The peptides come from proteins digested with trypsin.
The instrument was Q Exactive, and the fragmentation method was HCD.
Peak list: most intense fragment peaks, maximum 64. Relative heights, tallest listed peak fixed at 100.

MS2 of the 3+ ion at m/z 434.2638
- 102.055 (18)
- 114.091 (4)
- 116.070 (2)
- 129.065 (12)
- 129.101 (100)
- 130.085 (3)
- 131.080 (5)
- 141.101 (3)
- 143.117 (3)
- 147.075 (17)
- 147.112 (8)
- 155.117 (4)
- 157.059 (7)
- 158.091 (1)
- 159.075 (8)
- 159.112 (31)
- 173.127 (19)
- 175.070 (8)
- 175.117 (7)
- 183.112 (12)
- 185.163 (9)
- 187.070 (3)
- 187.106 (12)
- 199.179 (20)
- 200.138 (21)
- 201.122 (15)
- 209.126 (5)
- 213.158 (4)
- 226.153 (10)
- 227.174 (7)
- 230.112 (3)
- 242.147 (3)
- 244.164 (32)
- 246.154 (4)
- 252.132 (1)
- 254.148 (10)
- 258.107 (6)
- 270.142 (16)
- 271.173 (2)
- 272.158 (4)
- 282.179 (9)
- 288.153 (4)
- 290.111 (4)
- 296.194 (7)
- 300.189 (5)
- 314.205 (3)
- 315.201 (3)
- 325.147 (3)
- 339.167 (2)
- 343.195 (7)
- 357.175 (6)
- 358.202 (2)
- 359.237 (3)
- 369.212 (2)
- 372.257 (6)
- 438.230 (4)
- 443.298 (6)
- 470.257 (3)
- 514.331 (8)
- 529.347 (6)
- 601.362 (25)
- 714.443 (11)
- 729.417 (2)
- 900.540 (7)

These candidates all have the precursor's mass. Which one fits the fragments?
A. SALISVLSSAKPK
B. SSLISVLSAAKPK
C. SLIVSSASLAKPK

Candidate B.

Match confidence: firm
Peak identities: 129.101 is y1-H2O; 130.085 is y1-NH3; 147.075 is a2; 147.112 is y1; 157.059 is b2-H2O; 175.070 is b2; 226.153 is y2-H2O; 230.112 is int SAA; 244.164 is y2; 254.148 is int LSA-H2O; 270.142 is b3-H2O; 271.173 is int AAK; 272.158 is int LSA; 282.179 is int ISV-H2O; 288.153 is b3; 296.194 is int SLI-H2O; 300.189 is int ISV; 314.205 is int SLI; 343.195 is int LSAA; 372.257 is y3; 443.298 is y4; 470.257 is b5-H2O; 514.331 is y5; 601.362 is y6; 714.443 is y7; 900.540 is y9